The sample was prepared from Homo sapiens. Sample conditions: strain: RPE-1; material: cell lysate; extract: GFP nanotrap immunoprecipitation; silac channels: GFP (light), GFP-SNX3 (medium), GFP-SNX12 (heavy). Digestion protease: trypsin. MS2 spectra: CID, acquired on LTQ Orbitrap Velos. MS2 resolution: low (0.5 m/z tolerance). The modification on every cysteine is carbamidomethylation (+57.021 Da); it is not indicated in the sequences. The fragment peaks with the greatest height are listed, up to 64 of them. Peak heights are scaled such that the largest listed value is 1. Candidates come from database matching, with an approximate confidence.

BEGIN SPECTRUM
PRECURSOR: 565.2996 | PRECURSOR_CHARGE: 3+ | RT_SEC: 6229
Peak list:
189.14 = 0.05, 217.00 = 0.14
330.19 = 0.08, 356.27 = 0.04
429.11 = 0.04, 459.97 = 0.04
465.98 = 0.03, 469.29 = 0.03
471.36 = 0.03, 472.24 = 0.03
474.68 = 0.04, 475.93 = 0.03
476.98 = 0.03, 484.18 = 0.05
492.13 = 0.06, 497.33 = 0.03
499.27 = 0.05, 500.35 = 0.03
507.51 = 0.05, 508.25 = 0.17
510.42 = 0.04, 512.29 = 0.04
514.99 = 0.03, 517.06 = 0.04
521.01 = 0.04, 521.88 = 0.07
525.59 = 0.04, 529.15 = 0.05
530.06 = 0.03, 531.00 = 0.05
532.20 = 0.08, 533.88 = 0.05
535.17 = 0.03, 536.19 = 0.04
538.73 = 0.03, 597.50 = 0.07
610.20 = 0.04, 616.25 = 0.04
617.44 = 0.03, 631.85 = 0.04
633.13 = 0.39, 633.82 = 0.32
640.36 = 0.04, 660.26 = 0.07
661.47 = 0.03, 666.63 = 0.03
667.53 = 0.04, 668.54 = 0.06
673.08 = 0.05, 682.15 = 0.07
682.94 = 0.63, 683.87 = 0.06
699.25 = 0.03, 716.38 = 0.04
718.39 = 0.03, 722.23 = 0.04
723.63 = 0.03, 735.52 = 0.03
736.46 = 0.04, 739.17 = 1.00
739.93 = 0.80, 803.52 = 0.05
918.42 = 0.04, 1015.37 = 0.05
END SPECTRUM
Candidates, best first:
  SELVAMLEEEELR[+10.0083]K[+8.0142]: 0.99
Mods: a heavy SILAC label on R13 and a heavy SILAC label on K14 | Elemental formula: C59[13C]12H122N12[15N]6O26S | Share of listed intensity explained: 39% | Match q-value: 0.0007 | Source protein: ADP-ribosylation factor-like protein 1 (ARL1, P40616) | Observed mass: 1692.877 Da
Annotation: y12²⁺ (739.17), y11²⁺ (682.94), y10²⁺ (633.13), b2 (217.00), b3 (330.19), a2 (189.14), y7²⁺ (475.93)